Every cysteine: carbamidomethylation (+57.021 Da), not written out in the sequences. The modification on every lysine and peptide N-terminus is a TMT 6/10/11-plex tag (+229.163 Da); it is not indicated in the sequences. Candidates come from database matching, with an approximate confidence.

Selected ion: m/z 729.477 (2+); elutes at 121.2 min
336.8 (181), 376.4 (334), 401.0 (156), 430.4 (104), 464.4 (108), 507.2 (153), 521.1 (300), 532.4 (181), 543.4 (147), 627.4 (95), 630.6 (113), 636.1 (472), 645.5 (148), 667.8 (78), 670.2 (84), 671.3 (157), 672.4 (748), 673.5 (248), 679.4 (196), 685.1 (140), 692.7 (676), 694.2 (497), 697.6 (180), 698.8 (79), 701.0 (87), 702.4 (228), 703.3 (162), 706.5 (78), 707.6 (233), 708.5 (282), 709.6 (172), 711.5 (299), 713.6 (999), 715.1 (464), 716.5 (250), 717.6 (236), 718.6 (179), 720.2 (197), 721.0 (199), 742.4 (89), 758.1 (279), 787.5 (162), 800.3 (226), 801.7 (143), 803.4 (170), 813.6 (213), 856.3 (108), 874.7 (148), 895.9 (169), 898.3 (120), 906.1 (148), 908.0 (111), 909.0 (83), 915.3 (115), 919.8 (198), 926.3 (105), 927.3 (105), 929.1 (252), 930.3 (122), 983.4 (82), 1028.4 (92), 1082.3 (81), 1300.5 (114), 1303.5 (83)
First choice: TVLQAALGVK
Certainty: 99%
Modified residues: only the fixed ones
Monoisotopic mass: 1456.9383 Da
Explained intensity: 13%
Cleavages seen: 7 of 9
Protein: Alsin (ALS2, Q96Q42)
Location: 42-51
Organism: Homo sapiens
Order taken from the database: T1-V2, G8-V9
Annotated peaks:
y1	376.4
b2	430.4
y3	532.4
b3	543.4
y4-H2O	627.4
y4	645.5
y5	716.5
b5	742.4
y6	787.5
b6	813.6

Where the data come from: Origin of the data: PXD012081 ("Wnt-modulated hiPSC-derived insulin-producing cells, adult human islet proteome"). The sample is from Homo sapiens. The proteins had been digested by trypsin. Instrument = Orbitrap Fusion; fragmentation = CID. Fragment masses are of low resolution, good to about 0.5 m/z.